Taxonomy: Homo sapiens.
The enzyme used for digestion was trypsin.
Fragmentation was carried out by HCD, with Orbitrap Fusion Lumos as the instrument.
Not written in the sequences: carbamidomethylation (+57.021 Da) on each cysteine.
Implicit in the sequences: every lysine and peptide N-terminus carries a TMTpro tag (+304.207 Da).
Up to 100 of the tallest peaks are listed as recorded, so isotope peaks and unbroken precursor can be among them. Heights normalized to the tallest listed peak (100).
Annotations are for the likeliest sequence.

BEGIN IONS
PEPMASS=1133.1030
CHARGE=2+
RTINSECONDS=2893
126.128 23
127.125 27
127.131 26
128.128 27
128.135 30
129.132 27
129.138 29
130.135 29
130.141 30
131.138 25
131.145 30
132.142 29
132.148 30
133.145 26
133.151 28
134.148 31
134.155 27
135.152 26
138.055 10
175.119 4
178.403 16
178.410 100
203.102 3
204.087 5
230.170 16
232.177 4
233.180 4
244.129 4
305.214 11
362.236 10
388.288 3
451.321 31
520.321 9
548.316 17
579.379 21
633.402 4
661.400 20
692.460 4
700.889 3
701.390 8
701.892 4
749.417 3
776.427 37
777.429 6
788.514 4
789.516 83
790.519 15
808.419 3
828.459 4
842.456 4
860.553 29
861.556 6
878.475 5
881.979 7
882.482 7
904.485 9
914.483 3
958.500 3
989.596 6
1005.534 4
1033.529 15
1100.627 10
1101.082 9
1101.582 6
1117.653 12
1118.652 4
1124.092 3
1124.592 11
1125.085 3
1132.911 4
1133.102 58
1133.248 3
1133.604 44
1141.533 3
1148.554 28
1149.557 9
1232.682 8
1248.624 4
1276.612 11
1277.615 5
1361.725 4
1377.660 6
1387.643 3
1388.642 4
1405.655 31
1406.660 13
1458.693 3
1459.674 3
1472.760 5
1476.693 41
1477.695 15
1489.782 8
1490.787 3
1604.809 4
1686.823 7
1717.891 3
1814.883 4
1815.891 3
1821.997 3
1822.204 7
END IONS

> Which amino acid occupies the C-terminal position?
Lysine [K].

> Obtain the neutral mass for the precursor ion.
Neutral mass: 2264.191 Da; formula: (m/z − 1.00728) × 2.

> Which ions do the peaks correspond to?
- y1 +K, 451.321
- y2 +Q, 579.379
- y3 +L, 692.460
- y4 +P, 789.516
- y5 +A, 860.553
- y6 +E, 989.596
- y7 +Q, 1117.653
- y8 +D, 1232.682
- y9 +E, 1361.725
- y10 +Q, 1489.782
- y11 +D, 1604.809
- y12 +L, 1717.891
- b1 +G, 362.236
- b2 +W, 548.316
- b3 +L, 661.400
- b4 +D, 776.427
- b5 +Q, 904.485
- b6 +E, 1033.529
- b7 +D, 1148.554
- b8 +Q, 1276.612
- b9 +E, 1405.655
- b10 +A, 1476.693
- b12 +PL, 1686.823
- b13 +Q, 1814.883
- y7-NH3, 1100.627
- y10-NH3, 1472.760
- b9-H2O, 1387.643
- b9-NH3, 1388.642
- b10-H2O, 1458.693
- b10-NH3, 1459.674
- a2, 520.321
- a3, 633.402
- a6, 1005.534
- a8, 1248.624
- a9, 1377.660
- p-H2O++, 1124.092
- p-NH3++, 1124.592
- p++, 1133.102
- cleaved tag, 305.214
- reporter, 126.128
- reporter, 127.125
- reporter, 127.131
- reporter, 128.128
- reporter, 128.135
- reporter, 129.132
- reporter, 129.138
- reporter, 130.135
- reporter, 130.141
- reporter, 131.138
- reporter, 131.145
- reporter, 132.142
- reporter, 132.148
- reporter, 133.145
- reporter, 133.151
- reporter, 134.148
- reporter, 134.155
- reporter, 135.152
- b4 iso1, 777.429
- y4 iso1, 790.519
- y5 iso1, 861.556
- y7 iso1, 1118.652
- p-NH3++ iso1, 1125.085
- p++ iso1, 1133.604
- b7 iso1, 1149.557
- b8 iso1, 1277.615
- b9 iso1, 1406.660
- b10 iso1, 1477.695
- y10 iso1, 1490.787
- b13 iso1, 1815.891

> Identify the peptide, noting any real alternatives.
GWLDQEDQEAPLQK
Confidence in the match: 99%

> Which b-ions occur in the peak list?
b1, b2, b3, b4, b5, b6, b7, b8, b9, b10, b12 and b13.

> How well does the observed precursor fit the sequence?
Error in ppm: -0.9 (calculated m/z 1133.1040).